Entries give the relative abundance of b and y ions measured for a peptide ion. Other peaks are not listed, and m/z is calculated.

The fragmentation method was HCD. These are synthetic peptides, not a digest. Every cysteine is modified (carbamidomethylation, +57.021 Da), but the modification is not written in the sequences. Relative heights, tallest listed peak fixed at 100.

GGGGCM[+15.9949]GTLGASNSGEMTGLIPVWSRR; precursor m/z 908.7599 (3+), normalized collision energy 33
[
115.050	4 = b2
172.072	4 = b3
175.119	27 = y1
229.093	10 = b4
302.669	4 = y4²⁺
389.124	10 = b5
400.730	68 = y6²⁺
457.272	13 = y7²⁺
536.159	3 = b6
542.325	8 = y9²⁺
592.849	5 = y10²⁺
604.331	5 = y4
658.369	11 = y11²⁺
751.401	9 = y13²⁺
794.917	8 = y14²⁺
800.453	13 = y6
851.938	10 = y15²⁺
895.454	28 = y16²⁺
930.973	20 = y17²⁺
959.484	100 = y18²⁺
1016.026	42 = y19²⁺
1095.060	46 = y21²⁺
]

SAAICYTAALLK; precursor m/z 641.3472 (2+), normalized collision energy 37
[
147.113	16 = y1
159.076	94 = b2
230.114	100 = b3
260.197	18 = y2
343.198	6 = b4
373.281	16 = y3
444.318	16 = y4
470.252	2 = y8²⁺
515.355	13 = y5
616.403	24 = y6
779.466	30 = y7
939.497	46 = y8
1052.581	7 = y9
1123.618	3 = y10
]

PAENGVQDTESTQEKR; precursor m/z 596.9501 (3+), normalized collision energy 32
[
169.097	58 = b2
175.119	32 = y1
298.140	40 = b3
303.214	32 = y2
331.185	11 = y5²⁺
374.701	38 = y6²⁺
412.183	21 = b4
432.257	12 = y3
439.222	7 = y7²⁺
469.204	26 = b5
489.746	39 = y8²⁺
547.260	17 = y9²⁺
560.315	23 = y4
568.273	43 = b6
611.289	35 = y10²⁺
660.823	13 = y11²⁺
661.363	37 = y5
689.334	40 = y12²⁺
696.331	16 = b7
746.355	53 = y13²⁺
748.395	79 = y6
810.877	89 = y14²⁺
811.358	100 = b8
846.395	87 = y15²⁺
877.437	43 = y7
912.406	11 = b9
978.485	30 = y8
1041.448	8 = b10
1093.512	44 = y9
1221.571	20 = y10
]

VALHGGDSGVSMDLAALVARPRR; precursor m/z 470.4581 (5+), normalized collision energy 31
[
171.113	7 = b2
175.119	23 = y1
284.197	1 = b3
289.859	1 = y7³⁺
313.538	1 = y8³⁺
325.666	2 = b7²⁺
328.209	1 = y5²⁺
337.217	2 = y9³⁺
369.182	1 = b8²⁺
374.912	4 = y10³⁺
377.743	6 = y6²⁺
397.693	3 = b9²⁺
413.254	6 = y11³⁺
421.256	4 = b4
428.273	2 = y3
434.285	11 = y7²⁺
456.935	9 = y12³⁺
469.804	38 = y8²⁺
478.277	1 = b5
485.945	12 = y13³⁺
490.743	2 = b11²⁺
505.323	65 = y9²⁺
535.299	2 = b6
561.865	39 = y10²⁺
619.378	100 = y11²⁺
650.326	7 = b7
684.898	23 = y12²⁺
728.414	37 = y13²⁺
737.358	2 = b8
777.948	1 = y14²⁺
794.379	33 = b9
806.459	1 = y15²⁺
893.448	7 = b10
980.480	2 = b11
1226.547	1 = b13
]

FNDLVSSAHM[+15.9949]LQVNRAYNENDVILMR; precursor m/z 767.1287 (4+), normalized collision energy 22
[
175.119	5 = y1
262.119	43 = b2
377.146	49 = b3
419.243	4 = y3
490.230	16 = b4
532.328	17 = y4
589.298	10 = b5
631.396	6 = y5
729.856	3 = b13²⁺
744.705	7 = y18³⁺
763.362	29 = b7
797.395	14 = y20³⁺
826.406	100 = y21³⁺
853.936	6 = y14²⁺
859.428	82 = y22³⁺
897.123	24 = y23³⁺
935.465	76 = y24³⁺
973.480	26 = y25³⁺
]

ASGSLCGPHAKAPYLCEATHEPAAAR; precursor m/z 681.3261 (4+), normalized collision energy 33
[
159.076	36 = b2
175.119	16 = y1
216.098	2 = b3
243.145	6 = y5²⁺
246.156	4 = y2
303.130	9 = b4
317.193	5 = y3
376.196	21 = y7²⁺
388.230	8 = y4
416.214	2 = b5
426.720	10 = y8²⁺
462.238	7 = y9²⁺
485.283	100 = y5
526.760	5 = y10²⁺
529.252	11 = y14³⁺
533.759	2 = b11²⁺
552.931	1 = y15³⁺
569.277	3 = b12²⁺
606.775	15 = y11²⁺
614.326	33 = y6
619.309	2 = y17³⁺
663.317	16 = y12²⁺
664.995	7 = y18³⁺
697.346	8 = y19³⁺
716.353	21 = y20³⁺
744.849	7 = y13²⁺
751.385	30 = y7
769.697	43 = y21³⁺
793.375	35 = y14²⁺
807.391	22 = y22³⁺
828.894	15 = y15²⁺
836.402	19 = y23³⁺
850.062	7 = b25³⁺
852.432	24 = y8
855.409	56 = y24³⁺
867.378	3 = b9
884.420	24 = y25³⁺
892.941	12 = y16²⁺
900.414	2 = b17²⁺
923.469	16 = y9
928.460	11 = y17²⁺
938.415	2 = b10
996.989	2 = y18²⁺
1045.516	3 = y19²⁺
1052.512	11 = y10
1066.510	3 = b11
1074.026	3 = y20²⁺
1154.042	1 = y21²⁺
1212.543	13 = y11
1325.627	4 = y12
1585.743	2 = y14
]

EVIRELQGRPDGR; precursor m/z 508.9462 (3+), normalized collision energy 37
[
175.119	43 = y1
222.614	8 = y4²⁺
229.118	14 = b2
232.140	100 = y2
329.175	7 = y6²⁺
347.167	7 = y3
393.204	6 = y7²⁺
444.220	44 = y4
449.746	20 = y8²⁺
498.303	6 = b4
514.268	12 = y9²⁺
541.309	16 = b9²⁺
627.346	11 = b5
647.349	73 = b11²⁺
675.860	7 = b12²⁺
740.430	7 = b6
868.489	6 = b7
]